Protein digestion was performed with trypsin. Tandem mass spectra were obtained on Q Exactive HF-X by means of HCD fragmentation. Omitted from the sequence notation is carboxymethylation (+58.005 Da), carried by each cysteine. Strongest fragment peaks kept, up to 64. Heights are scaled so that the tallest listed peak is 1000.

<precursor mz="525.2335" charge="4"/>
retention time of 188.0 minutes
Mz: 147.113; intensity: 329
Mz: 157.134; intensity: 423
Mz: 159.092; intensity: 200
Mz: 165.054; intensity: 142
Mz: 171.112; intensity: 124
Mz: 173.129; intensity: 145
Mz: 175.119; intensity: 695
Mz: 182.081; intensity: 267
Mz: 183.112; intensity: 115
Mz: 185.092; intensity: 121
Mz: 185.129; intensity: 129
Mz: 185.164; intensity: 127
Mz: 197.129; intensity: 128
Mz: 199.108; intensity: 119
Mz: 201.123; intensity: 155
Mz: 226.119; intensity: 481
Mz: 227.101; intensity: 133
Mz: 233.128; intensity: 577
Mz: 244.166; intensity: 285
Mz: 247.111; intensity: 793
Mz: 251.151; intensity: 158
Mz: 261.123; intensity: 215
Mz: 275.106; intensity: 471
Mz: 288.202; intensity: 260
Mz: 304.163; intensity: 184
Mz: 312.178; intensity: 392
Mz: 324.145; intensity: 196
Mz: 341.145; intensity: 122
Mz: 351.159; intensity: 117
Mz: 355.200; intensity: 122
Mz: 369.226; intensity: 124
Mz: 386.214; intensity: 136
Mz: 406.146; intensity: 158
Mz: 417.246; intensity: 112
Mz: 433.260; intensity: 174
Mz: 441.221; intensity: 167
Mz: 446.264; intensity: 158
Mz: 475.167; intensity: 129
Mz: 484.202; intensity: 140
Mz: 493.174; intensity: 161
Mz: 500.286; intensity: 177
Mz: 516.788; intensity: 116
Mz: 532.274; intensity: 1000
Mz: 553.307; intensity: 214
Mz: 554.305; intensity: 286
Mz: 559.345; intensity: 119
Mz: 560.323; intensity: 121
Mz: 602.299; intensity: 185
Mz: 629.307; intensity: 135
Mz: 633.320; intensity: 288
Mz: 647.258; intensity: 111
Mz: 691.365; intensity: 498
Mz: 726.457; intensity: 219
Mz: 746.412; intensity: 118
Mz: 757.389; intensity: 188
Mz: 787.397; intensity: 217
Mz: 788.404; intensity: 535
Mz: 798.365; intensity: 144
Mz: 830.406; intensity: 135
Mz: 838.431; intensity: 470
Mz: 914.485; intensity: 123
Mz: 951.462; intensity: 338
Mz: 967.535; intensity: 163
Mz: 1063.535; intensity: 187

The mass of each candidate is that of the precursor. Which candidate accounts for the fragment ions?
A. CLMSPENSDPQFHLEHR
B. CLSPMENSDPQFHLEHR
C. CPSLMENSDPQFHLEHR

It's A: CLMSPENSDPQFHLEHR. How many b and y ions does each candidate match? 11 for A, 9 for B and 8 for C.

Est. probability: 0.99
Labelled peaks:
y1 175.119
a2 247.111
b2 275.106
y2 312.178
PEN internal 341.145
b3 406.146
y3 441.221
b4-H2O 475.167
b4 493.174
y8^2 532.274
y4 554.305
y5 691.365
y6 838.431
y8 1063.535